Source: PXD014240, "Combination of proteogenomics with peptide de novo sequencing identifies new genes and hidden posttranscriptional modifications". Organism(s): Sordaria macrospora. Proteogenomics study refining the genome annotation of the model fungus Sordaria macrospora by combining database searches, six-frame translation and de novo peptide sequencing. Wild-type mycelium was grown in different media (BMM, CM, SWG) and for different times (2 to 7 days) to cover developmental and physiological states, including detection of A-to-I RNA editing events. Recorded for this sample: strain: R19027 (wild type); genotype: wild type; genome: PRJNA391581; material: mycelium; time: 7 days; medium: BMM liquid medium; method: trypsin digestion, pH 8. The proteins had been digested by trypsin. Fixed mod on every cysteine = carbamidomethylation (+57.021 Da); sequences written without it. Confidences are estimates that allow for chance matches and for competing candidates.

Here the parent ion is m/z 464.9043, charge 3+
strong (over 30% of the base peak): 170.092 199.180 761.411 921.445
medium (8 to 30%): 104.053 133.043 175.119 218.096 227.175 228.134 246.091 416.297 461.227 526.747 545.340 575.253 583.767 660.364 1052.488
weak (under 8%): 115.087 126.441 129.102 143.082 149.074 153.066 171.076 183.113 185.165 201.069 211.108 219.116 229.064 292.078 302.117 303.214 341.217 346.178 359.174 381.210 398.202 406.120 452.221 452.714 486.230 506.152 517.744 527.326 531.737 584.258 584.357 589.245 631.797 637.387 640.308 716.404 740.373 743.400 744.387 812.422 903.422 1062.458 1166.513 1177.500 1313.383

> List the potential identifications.
LLNMCTDELKR
Confidence: near certain
Next best: nothing close

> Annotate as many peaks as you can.
m/z 921.445: y(7)
m/z 199.180: a(2)
m/z 761.411: y(6)
m/z 218.096: NM-28 internal
m/z 583.767: y(9)^2
m/z 660.364: y(5)
m/z 461.227: y(7)^2
m/z 175.119: y(1)
m/z 545.340: y(4)
m/z 1052.488: y(8)
m/z 526.747: y(8)^2
m/z 227.175: b(2)
m/z 104.053: imm. M
m/z 228.134: LN internal
m/z 133.043: imm. C(cam)
m/z 575.253: y(9)-17^2
m/z 246.091: NM internal
m/z 416.297: y(3)
m/z 640.308: y(10)^2
m/z 303.214: y(2)
m/z 743.400: y(6)-18
m/z 406.120: NMC internal
m/z 341.217: b(3)
m/z 292.078: MC internal
m/z 631.797: y(10)-17^2
m/z 452.714: y(7)-17^2
m/z 359.174: LNM internal
m/z 506.152: CTDE internal
m/z 381.210: y(6)^2
m/z 527.326: y(4)-18
m/z 744.387: y(6)-17
m/z 517.744: y(8)-18^2
m/z 452.221: y(7)-18^2